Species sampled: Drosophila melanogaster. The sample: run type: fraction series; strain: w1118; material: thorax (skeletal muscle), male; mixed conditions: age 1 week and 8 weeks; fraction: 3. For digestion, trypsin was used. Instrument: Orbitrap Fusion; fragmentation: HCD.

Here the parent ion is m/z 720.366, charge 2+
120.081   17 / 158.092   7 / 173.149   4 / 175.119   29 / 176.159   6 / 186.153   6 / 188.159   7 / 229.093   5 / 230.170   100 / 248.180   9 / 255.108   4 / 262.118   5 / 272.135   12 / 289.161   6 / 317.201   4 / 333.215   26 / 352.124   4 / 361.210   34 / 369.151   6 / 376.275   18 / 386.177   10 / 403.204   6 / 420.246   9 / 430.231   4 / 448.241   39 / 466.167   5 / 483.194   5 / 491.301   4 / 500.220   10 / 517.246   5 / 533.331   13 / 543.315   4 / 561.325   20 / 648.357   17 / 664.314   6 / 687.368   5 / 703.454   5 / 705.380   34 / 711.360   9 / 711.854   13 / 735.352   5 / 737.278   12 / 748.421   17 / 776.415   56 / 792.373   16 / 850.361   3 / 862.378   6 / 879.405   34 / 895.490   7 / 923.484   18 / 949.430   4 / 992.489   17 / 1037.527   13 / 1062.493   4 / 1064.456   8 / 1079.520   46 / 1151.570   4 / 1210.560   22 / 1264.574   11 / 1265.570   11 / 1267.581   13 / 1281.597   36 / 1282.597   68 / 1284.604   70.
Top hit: (tmt)-MSISGAFNNNR
Match probability: 0.99
Close rivals: -
PTMs: a TMT 6/10/11-plex tag on the N-terminus
Protein: Juvenile hormone binding protein 1 (Jhbp1, Q9VN73)
Protein positions: 184-194
Protein's organism: Drosophila melanogaster
Order not shown by the fragments: none
Peak assignments:
120.081   17 immonium F / 158.092   7 y1-NH3 / 173.149   4 ? / 175.119   29 y1 / 176.159   6 ? / 186.153   6 ? / 188.159   7 ? / 229.093   5 NN internal / 230.170   100 intact tag / 248.180   9 ? / 255.108   4 ? / 262.118   5 FN internal / 272.135   12 y2-NH3 / 289.161   6 y2 / 317.201   4 ? / 333.215   26 a1 / 352.124   4 ? / 361.210   34 b1 / 369.151   6 ? / 376.275   18 ? / 386.177   10 y3-NH3 / 403.204   6 y3 / 420.246   9 a2 / 430.231   4 b2-H2O / 448.241   39 b2 / 466.167   5 ? / 483.194   5 ? / 491.301   4 ? / 500.220   10 y4-NH3 / 517.246   5 y4 / 533.331   13 a3 / 543.315   4 b3-H2O / 561.325   20 b3 / 648.357   17 b4 / 664.314   6 y5 / 687.368   5 b5-H2O / 703.454   5 ? / 705.380   34 b5 / 711.360   9 precursor-H2O^2+ / 711.854   13 precursor-NH3^2+ / 735.352   5 y6 / 737.278   12 ? / 748.421   17 a6 / 776.415   56 b6 / 792.373   16 y7 / 850.361   3 ? / 862.378   6 y8-NH3 / 879.405   34 y8 / 895.490   7 a7 / 923.484   18 b7 / 949.430   4 ? / 992.489   17 y9 / 1037.527   13 b8 / 1062.493   4 y10-NH3 / 1064.456   8 ? / 1079.520   46 y10 / 1151.570   4 b9 / 1210.560   22 ? / 1264.574   11 ? / 1265.570   11 ? / 1267.581   13 ? / 1281.597   36 ? / 1282.597   68 ? / 1284.604   70 ?.